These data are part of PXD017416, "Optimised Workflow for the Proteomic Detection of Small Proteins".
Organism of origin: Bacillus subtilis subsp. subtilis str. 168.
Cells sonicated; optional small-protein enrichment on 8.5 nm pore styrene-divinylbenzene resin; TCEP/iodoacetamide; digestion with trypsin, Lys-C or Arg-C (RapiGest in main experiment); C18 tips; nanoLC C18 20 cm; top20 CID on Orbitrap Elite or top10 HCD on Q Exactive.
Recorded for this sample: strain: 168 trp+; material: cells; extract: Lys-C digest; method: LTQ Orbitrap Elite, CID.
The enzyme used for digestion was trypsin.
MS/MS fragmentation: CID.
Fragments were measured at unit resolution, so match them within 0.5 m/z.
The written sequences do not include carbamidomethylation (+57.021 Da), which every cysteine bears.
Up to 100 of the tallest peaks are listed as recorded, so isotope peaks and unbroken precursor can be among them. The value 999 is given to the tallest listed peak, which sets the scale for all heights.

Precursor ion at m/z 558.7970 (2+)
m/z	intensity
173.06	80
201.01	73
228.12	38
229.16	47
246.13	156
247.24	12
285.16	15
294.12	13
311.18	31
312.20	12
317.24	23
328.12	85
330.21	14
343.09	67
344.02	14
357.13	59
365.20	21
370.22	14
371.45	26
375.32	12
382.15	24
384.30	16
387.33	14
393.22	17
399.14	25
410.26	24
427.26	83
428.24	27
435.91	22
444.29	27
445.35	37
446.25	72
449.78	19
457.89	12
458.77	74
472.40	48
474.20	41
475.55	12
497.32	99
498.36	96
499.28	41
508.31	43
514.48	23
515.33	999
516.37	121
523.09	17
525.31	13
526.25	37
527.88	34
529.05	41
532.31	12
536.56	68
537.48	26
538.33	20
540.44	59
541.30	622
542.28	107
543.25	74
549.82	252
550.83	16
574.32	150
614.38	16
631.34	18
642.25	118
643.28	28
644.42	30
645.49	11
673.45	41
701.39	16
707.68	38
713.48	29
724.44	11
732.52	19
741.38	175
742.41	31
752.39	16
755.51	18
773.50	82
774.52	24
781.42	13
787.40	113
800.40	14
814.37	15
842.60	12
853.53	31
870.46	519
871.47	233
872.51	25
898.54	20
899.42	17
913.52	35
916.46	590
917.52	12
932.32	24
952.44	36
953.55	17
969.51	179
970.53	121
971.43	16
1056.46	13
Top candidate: TVENVQEAVK - confident, 99%
Modified residues: none
Theoretical neutral mass: 1115.5823 Da
Share of listed intensity explained: 29%
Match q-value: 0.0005
Protein match: Gamma-glutamyl phosphate reductase (proA, P39821)
Position in protein: 320-329
Taxon: Bacillus subtilis
Precursor neutral mass: 1115.579 Da
Order taken from the database: V9-K10
Annotated peaks:
173.06 a2
201.01 b2
228.12 y2-H2O
229.16 y2-NH3
246.13 y2
317.24 y3
427.26 b4-NH3
444.29 b4
446.25 y4
458.77 y8(2+)
508.31 y9(2+)
526.25 b5-NH3
543.25 b5
549.82 prec-H2O(2+)
574.32 y5
673.45 y6
787.40 y7
898.54 y8-H2O
916.46 y8
917.52 y8 isotope
952.44 b9-H2O
953.55 b9-H2O isotope